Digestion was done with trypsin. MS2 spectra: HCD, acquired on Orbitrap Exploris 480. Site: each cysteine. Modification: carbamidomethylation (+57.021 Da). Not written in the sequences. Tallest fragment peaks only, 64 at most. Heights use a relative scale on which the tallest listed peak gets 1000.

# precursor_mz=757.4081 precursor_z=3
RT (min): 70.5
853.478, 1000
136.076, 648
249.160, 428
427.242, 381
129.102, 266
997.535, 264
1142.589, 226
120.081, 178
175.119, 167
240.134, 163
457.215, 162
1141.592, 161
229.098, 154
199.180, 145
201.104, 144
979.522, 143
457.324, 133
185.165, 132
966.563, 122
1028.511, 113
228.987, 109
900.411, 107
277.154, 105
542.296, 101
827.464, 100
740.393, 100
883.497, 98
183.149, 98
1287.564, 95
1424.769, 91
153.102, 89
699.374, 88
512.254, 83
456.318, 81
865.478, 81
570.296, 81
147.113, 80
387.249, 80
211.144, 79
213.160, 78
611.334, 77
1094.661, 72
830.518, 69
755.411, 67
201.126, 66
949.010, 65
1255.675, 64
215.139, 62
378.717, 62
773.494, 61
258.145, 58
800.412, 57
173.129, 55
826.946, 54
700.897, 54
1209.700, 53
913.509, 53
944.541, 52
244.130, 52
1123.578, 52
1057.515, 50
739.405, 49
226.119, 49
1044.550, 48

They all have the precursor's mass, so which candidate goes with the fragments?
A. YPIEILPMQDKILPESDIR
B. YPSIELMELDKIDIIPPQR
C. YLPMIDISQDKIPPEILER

Which one? C, YLPMIDISQDKIPPEILER. How many b and y ions does each candidate match? 2 for A, 1 for B and 12 for C.

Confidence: 99%
Fragment matches: 136.076 = imm(Y); 175.119 = y1; 183.149 = int LP-CO; 211.144 = int LP; 244.130 = int DK; 249.160 = a2; 277.154 = b2; 378.717 = y6++; 427.242 = y7++; 457.215 = int PMID; 570.296 = int PMIDI; 739.405 = y6-NH3; 826.946 = y14++; 853.478 = y7; 883.497 = y15++; 949.010 = y16++; 966.563 = y8; 997.535 = y17++; 1094.661 = y9; 1424.769 = y12